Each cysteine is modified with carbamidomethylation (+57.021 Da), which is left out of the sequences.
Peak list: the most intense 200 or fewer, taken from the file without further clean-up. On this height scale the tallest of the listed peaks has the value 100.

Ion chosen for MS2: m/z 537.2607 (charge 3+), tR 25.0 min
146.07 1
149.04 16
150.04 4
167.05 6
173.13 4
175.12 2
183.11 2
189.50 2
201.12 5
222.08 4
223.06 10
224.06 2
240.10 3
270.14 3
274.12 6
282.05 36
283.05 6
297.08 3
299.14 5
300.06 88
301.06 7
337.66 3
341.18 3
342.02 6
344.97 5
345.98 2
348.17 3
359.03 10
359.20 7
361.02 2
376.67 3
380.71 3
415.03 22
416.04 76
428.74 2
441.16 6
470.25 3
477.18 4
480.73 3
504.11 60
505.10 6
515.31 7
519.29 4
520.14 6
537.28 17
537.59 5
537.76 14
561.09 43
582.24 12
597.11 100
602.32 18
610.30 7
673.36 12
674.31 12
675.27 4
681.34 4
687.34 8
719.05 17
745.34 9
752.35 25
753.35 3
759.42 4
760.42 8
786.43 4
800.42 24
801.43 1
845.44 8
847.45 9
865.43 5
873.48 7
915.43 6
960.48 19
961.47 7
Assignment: HGGCLGLGLAGM[Oxidation]GTHR
Probability correct: 90%
Not ruled out: n/a
PTMs: oxidation on M12
Formula: C65H108N24O20S2
Monoisotopic mass: 1608.7613 Da
Precursor mass error: -0.6 ppm
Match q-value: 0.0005
Organism: Drosophila melanogaster
Observed mass: 1608.760 Da
Residues whose order the peaks leave open: H1-G6, G11-M12, G13-H15
Peak labels:
b_8 752.35
b_6 582.24
y_6 674.31
y_7 745.34
y_9 915.43
b_9 865.43
y_7-CH4SO 681.34
b_8 iso1 753.35
b_8^2 376.67
y_4 470.25
y_6^2 337.66
b_7^2 348.17
y_1 175.12

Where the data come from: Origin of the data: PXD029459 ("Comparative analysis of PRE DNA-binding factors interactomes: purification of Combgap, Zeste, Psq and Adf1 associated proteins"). Biological source: Drosophila melanogaster. S2 nuclear extract immunoprecipitated with antibody-coupled protein A Sepharose, SDS elution, TCA precipitation, SDC reduction/alkylation, trypsin digestion, SDB-RPS StageTip cleanup; nanoLC C18 reverse phase, Orbitrap Fusion Lumos, DDA with HCD. Sample conditions: strain: S2 cells; material: nuclear extract; extract: immunoprecipitation eluate. Protein digestion was performed with trypsin. Recorded on Orbitrap Fusion Lumos.